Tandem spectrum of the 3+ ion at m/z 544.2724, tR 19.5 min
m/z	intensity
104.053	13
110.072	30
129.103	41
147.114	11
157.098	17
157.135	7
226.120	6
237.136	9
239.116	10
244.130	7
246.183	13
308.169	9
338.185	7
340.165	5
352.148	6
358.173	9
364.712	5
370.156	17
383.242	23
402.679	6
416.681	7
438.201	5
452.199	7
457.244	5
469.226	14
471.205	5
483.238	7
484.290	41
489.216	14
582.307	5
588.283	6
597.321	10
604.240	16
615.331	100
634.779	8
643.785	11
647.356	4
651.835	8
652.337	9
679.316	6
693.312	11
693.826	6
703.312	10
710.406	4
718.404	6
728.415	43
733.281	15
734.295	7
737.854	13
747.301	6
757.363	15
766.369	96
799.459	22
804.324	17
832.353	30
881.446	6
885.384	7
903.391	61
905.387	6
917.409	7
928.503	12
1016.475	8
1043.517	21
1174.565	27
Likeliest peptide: VGGDKMDEAIMTHVK
Estimated confidence: 99%
PTMs: none
Elemental formula: C68H115N19O23S2
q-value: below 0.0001
Source protein: Cell shape-determining protein MreB (mreB-1, Q72DZ0)
Taxon: Nitratidesulfovibrio vulgaris
Order not fixed by the main ion series: G3-D4
Assignments:
104.053,imm M
110.072,imm H
129.103,a2
147.114,y1
157.098,b2
237.136,internal HV
239.116,internal TH
244.130,internal DK
246.183,y2
308.169,y5 2+
338.185,internal THV
352.148,internal MTH-H2O
358.173,internal GGDK
364.712,y6 2+
370.156,internal MTH
383.242,y3
416.681,b8 2+
452.199,b9 2+
457.244,b5
469.226,internal MTHV
483.238,internal IMTH
484.290,y4
588.283,b6
597.321,y5-H2O
615.331,y5
651.835,y11 2+
652.337,y11 2+ isotope
693.312,b13 2+
703.312,b7
710.406,y6-H2O
728.415,y6
737.854,y13 2+
757.363,y14-H2O 2+
766.369,y14 2+
799.459,y7
832.353,b8
885.384,b9-H2O
903.391,b9
928.503,y8
1016.475,b10
1043.517,y9
1174.565,y10

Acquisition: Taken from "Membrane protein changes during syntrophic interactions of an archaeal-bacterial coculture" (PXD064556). The study's record names Nitratidesulfovibrio vulgaris str. Hildenborough and Methanococcus maripaludis S2. Conditions of this sample: material: whole cells; medium: CCMA medium, anaerobic, 37 °C; time: stationary phase. Cleavage enzyme: trypsin. Recorded with HCD fragmentation (instrument: Orbitrap Exploris 480).